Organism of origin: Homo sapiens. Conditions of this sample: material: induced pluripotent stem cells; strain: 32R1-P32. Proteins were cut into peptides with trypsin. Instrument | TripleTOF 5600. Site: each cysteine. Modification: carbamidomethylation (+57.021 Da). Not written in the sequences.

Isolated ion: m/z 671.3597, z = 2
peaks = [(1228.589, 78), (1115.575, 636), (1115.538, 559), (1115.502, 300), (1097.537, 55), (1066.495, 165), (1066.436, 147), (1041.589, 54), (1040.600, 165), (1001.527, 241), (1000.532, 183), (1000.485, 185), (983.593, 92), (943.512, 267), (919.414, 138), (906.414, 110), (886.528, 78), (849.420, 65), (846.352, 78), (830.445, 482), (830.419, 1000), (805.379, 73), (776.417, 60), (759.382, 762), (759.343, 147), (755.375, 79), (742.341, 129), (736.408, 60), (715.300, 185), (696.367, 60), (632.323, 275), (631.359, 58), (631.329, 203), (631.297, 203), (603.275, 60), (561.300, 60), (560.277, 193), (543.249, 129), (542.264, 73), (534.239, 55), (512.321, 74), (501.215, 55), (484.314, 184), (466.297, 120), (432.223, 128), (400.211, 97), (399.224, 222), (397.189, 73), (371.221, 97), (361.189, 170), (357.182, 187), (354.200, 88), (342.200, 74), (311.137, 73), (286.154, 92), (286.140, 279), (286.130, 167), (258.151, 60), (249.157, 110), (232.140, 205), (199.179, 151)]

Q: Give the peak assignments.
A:
- y2 +GR, 232.140
- y3 +E, 361.189
- y4 +A, 432.223
- y5 +Q, 560.277
- y6 +A, 631.329
- y7 +Q, 759.382
- y8 +A, 830.419
- y9 +L, 943.512
- y10 +G, 1000.532
- y11 +D, 1115.538
- b3 +LLD, 342.200
- b4 +G, 399.224
- b5 +L, 512.321
- y5-18, 542.264
- y5-17, 543.249
- y7-17, 742.341
- y11-18, 1097.537
- a2, 199.179
- a5, 484.314
- LDG internal, 286.140
- DGLA internal, 357.182

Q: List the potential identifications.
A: LLDGLAQAQAEGR, 0.99

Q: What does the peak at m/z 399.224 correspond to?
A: Ion b4 is the peak at m/z 399.224: the first 4 residues (LLDG), charge 1+.